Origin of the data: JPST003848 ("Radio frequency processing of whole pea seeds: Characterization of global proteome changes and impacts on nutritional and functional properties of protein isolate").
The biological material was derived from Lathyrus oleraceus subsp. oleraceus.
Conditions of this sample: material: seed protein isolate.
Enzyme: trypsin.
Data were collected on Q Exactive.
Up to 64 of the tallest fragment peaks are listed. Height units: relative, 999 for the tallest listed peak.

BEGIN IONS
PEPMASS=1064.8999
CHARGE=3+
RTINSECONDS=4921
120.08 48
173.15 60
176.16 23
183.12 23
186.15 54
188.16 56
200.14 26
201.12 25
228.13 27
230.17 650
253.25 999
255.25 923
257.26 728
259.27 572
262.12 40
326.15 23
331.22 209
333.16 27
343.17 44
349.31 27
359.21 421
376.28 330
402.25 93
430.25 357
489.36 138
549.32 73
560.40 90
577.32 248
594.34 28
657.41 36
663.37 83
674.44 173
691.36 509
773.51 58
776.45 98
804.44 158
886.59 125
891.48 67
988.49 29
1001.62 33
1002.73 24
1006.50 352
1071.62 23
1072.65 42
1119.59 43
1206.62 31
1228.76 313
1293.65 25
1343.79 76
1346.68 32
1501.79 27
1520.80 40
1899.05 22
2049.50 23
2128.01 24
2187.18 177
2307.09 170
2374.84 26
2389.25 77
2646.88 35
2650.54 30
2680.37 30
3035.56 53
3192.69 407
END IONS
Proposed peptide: [+229.1629]-EAFNISDLSSALNEEDRADLVNALK[+229.1629]
Match confidence: near certain
Alternative assignments: none found
Calculated monoisotopic mass: 3191.6716 Da
Intensity explained: 61%
Backbone bonds with an ion: 20 of 24
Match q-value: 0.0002
Observed mass: 3191.678 Da
Peak assignments:
- 120.08: imm F
- 200.14: int(NI-28)
- 201.12: int(IS)
- 228.13: int(NI)
- 230.17: whole tag
- 262.12: int(FN)
- 331.22: a1
- 333.16: int(AFN)
- 343.17: int(DRA)
- 359.21: b1
- 376.28: y1
- 402.25: a2
- 430.25: b2
- 489.36: y2
- 549.32: a3
- 560.40: y3
- 577.32: b3
- 657.41: y4-17
- 663.37: a4
- 674.44: y4
- 691.36: b4
- 773.51: y5
- 776.45: a5
- 804.44: b5
- 886.59: y6
- 891.48: b6
- 988.49: b7-18
- 1001.62: y7
- 1006.50: b7
- 1072.65: y8
- 1119.59: b8
- 1206.62: b9
- 1228.76: y9
- 1293.65: b10
- 1343.79: y10
- 1346.68: b11-18
- 2187.18: y18
- 2307.09: b19
- 2389.25: y20
- 3192.69: prec